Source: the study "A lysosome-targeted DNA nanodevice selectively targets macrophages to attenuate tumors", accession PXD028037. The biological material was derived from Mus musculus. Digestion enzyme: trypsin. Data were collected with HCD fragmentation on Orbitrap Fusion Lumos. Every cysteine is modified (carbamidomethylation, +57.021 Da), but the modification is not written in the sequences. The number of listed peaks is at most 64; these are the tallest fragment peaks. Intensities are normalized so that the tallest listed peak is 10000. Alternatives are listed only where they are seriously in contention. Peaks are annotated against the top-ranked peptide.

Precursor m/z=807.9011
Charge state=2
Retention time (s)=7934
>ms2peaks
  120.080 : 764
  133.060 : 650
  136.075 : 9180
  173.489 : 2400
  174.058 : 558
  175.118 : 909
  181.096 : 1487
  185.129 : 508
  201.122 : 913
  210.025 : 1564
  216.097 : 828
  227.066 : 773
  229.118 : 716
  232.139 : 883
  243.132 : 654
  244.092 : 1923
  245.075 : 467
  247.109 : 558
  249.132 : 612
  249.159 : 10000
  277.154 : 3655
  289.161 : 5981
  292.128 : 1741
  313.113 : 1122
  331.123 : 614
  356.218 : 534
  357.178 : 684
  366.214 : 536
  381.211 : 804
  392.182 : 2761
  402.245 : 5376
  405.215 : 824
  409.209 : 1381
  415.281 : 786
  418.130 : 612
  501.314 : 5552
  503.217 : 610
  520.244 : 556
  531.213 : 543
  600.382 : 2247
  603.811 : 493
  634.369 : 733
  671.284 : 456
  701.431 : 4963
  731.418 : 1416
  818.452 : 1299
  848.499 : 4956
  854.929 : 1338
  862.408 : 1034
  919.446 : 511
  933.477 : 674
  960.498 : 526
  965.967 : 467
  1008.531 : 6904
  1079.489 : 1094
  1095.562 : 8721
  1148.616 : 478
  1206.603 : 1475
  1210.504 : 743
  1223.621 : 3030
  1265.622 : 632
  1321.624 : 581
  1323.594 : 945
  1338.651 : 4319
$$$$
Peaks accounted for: imm. F (120.080), imm. Y (136.075), y1 (175.118), int TV (201.122), int QS (216.097), int LD (229.118), y2 (232.139), int DQ (244.092), a2 (249.159), b2 (277.154), y3 (289.161), int DQS-H2O (313.113), int DQS (331.123), int LDQ (357.178), b3 (392.182), y4 (402.245), y5 (501.314), b4-NH3 (503.217), b4 (520.244), y6 (600.382), y7 (701.431), y8 (848.499), y9 (1008.531), y10 (1095.562), y11-NH3 (1206.603), y11 (1223.621), y12-NH3 (1321.624), y12 (1338.651)
ID: YLDQSCFTVVLGGR
Conf.: 99%
Mods: only the fixed ones; Elemental formula: C71H111N19O22S; Monoisotopic mass: 1613.7872 Da; Error: +0.3 ppm; Cleavages seen: 12 of 13; Organism: Mus musculus